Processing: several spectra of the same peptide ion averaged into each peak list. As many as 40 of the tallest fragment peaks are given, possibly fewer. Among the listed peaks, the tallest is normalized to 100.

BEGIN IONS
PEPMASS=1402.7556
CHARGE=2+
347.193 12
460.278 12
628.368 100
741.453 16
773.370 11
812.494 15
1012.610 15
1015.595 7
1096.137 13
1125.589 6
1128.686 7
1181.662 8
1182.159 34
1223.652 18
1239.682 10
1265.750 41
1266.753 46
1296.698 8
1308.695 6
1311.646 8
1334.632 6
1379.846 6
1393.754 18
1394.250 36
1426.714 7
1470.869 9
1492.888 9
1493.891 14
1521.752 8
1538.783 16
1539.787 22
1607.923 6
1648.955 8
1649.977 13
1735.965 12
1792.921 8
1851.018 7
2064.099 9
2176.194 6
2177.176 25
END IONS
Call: VLNN[+0.9840]GDLGENKGVN[+0.9840]LPGVSIALPALAEK (90%); else VLNN[+0.9840]GDLGEN[+0.9840]KGVNLPGVSIALPALAEK (5%)
Modifications: deamidation on N4 and deamidation on N14; Chemical formula: C123H206N32O42; Monoisotopic mass: 2803.4967 Da; Explained intensity: 77%; Bond coverage: 14 of 27; Protein's organism: Escherichia coli; Stretches of unproven order: V1-L2, G5-D6, L7-K11, G12-V13, P16-V18, S19-I20, P23-A24, A26-K28
Annotated peaks, taking the likeliest candidate:
y6 628.37
y13+i 1266.75
y13 1265.75
parent-17^2 1394.25
y24^2 1182.16
b22 2177.18
b15 1539.79
parent-18^2 1393.75
y7 741.45
y10 1012.61
y8 812.49
y15 1493.89
y17 1649.98
y22^2 1096.14
y3 347.19
y4 460.28
y25^2 1239.68
b21 2064.10
y26^2 1296.70
b13 1311.65
b15-18 1521.75
b18 1792.92
b14 1426.71

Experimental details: Origin (species): Escherichia coli. Precursor fragmentation: HCD.